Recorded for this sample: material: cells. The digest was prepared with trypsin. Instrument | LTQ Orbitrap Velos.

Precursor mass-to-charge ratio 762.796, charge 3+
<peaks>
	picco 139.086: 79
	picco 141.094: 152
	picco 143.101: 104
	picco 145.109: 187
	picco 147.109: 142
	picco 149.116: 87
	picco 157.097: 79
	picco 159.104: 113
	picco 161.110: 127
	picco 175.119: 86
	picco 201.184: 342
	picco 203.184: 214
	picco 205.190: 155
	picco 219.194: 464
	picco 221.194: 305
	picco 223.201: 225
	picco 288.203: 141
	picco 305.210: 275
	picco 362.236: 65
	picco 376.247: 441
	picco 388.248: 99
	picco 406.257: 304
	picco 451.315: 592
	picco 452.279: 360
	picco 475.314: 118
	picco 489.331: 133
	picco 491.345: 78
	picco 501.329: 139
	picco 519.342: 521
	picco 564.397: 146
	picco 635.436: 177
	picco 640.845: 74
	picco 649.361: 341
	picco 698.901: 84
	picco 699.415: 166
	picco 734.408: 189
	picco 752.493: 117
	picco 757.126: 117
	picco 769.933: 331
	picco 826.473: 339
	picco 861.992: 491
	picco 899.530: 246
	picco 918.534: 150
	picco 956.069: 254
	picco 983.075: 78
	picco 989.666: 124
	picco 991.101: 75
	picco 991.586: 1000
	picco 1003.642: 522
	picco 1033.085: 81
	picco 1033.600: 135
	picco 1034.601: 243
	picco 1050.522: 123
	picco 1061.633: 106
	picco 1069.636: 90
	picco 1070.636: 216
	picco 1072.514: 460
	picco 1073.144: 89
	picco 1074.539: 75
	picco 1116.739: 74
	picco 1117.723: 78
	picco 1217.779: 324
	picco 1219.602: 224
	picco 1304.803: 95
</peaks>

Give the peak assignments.
  451.32 y1
  861.99 b14^2
  376.25 b1
  649.36 b9^2
  826.47 b13^2
  769.93 b12^2
  305.21 tag ion
  956.07 y15^2
  899.53 y14^2
  734.41 b11^2
  635.44 y3
  918.53 b15^2
  564.40 y2
  489.33 b2
  989.67 y7
  757.13 prec-17^3
  698.90 b10^2
  640.85 b9-17^2

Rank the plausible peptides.
(itraq8)-AIGTIHREDVAALAIK(itraq8)
Assignment confidence: very high
Close rivals: -

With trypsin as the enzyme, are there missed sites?
1 found, after R7.

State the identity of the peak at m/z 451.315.
Ion y1 is the peak at m/z 451.315: the last residue (K), charge 1+.